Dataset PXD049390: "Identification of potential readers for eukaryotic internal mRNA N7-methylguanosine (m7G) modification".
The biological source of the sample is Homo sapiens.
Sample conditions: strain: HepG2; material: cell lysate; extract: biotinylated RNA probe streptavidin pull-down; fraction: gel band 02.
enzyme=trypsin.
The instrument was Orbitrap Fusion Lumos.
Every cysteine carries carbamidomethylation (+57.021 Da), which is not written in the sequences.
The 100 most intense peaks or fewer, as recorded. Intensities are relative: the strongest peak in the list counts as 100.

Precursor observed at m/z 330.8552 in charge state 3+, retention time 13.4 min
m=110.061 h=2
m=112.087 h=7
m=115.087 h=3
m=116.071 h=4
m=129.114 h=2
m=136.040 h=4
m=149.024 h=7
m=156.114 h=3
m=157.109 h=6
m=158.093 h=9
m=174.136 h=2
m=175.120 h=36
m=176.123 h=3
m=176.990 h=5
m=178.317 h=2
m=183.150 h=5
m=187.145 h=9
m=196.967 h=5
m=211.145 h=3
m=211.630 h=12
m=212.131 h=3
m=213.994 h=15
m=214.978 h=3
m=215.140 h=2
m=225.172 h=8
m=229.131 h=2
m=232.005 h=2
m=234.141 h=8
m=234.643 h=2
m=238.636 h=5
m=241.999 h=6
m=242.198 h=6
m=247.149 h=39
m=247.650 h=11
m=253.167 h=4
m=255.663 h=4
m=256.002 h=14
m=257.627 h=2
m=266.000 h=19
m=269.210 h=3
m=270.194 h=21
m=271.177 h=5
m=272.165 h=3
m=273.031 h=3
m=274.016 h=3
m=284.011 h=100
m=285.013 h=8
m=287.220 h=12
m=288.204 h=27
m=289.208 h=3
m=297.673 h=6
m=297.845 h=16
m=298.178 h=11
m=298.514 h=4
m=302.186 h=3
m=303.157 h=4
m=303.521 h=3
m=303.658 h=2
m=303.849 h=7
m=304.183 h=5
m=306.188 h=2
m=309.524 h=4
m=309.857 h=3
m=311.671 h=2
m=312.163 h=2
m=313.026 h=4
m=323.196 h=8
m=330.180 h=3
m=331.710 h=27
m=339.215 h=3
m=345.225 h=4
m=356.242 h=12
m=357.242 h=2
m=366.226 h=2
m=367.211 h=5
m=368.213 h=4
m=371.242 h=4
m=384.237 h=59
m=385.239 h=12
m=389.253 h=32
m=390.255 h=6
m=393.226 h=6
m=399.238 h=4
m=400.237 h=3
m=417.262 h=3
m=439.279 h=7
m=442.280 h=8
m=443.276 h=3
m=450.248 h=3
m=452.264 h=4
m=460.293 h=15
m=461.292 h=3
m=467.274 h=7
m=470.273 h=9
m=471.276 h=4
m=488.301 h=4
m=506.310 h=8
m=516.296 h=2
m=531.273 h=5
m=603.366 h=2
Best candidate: RLNM[Oxidation]ATLR
Confidence in the match: very strong
Other candidates: none
Mods: oxidation on M4
Chemical formula: C40H75N15O12S
Calculated mass: 989.5440 Da
Intensity explained: 37%
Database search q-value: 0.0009
Source protein: ATP-dependent RNA helicase A (DHX9, Q08211)
Residues: 944-951
Organism: Homo sapiens
Observed mass: 989.544 Da
Residues whose order the peaks leave open: R1-L2
Assigned peaks: 112.087 [imm R-17]; 129.114 [a1]; 157.109 [y1-18]; 158.093 [y1-17]; 175.120 [y1]; 176.123 [y1 isotope]; 242.198 [a2]; 253.167 [b2-17]; 257.627 [b4-17^2+]; 270.194 [b2]; 271.177 [y2-17]; 288.204 [y2]; 289.208 [y2 isotope]; 309.524 [precursor-64^3+]; 309.857 [precursor-64^3+ isotope]; 356.242 [a3]; 366.226 [b3-18]; 367.211 [b3-17]; 371.242 [y3-18]; 384.237 [b3]; 385.239 [b3 isotope]; 389.253 [y3]; 390.255 [y3 isotope]; 442.280 [y4-18]; 460.293 [y4]; 461.292 [y4 isotope]; 467.274 [b4-64]; 531.273 [b4]